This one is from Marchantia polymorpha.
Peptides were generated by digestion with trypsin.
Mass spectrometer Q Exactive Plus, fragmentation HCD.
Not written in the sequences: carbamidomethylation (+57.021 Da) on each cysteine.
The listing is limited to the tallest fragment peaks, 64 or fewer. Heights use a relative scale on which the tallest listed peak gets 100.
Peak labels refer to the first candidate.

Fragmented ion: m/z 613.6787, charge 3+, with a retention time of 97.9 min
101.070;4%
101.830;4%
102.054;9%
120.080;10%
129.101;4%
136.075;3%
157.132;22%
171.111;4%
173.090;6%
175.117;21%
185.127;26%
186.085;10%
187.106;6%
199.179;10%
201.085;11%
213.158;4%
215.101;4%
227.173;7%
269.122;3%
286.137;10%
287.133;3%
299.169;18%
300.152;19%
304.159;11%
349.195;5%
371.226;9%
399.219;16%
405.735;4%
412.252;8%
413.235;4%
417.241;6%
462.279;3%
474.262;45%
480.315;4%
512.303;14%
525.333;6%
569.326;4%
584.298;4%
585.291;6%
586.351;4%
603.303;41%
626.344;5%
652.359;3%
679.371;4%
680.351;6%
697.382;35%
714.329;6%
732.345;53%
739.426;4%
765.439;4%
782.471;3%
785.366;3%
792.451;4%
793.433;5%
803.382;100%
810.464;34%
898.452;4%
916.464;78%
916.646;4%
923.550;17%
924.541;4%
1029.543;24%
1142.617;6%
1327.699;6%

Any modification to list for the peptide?
No modifications to list.

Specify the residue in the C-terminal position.
Residue: arginine (R).

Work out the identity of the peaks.
175.117 is y1 +R | 304.159 is y2 +E | 417.241 is y3 +L | 474.262 is y4 +G | 603.303 is y5 +E | 732.345 is y6 +E | 803.382 is y7 +A | 916.464 is y8 +L | 1029.543 is y9 +L | 1327.699 is y12 +GQL | 185.127 is b2 +IA | 300.152 is b3 +D | 399.219 is b4 +V | 512.303 is b5 +L | 569.326 is b6 +G | 697.382 is b7 +Q | 810.464 is b8 +L | 923.550 is b9 +L | 287.133 is y2-NH3 | 585.291 is y5-H2O | 714.329 is y6-H2O | 785.366 is y7-H2O | 898.452 is y8-H2O | 679.371 is b7-H2O | 680.351 is b7-NH3 | 792.451 is b8-H2O | 793.433 is b8-NH3 | 157.132 is a2 | 371.226 is a4 | 782.471 is a8 | 171.111 is internal LG | 173.090 is internal AE-CO | 186.085 is internal GQ | 187.106 is internal DV-CO | 199.179 is internal LL-CO | 201.085 is internal AE | 213.158 is internal VL | 215.101 is internal DV | 227.173 is internal LL | 286.137 is internal ADV | 299.169 is internal LGQ | 412.252 is internal LGQL | 101.070 is immonium Q | 102.054 is immonium E

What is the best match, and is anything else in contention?
IADVLGQLLLAEEGLER
How sure: 99%

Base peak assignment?
The ion y7 gives the peak at m/z 803.382; it corresponds to the last 7 residues (AEEGLER), charge 1+.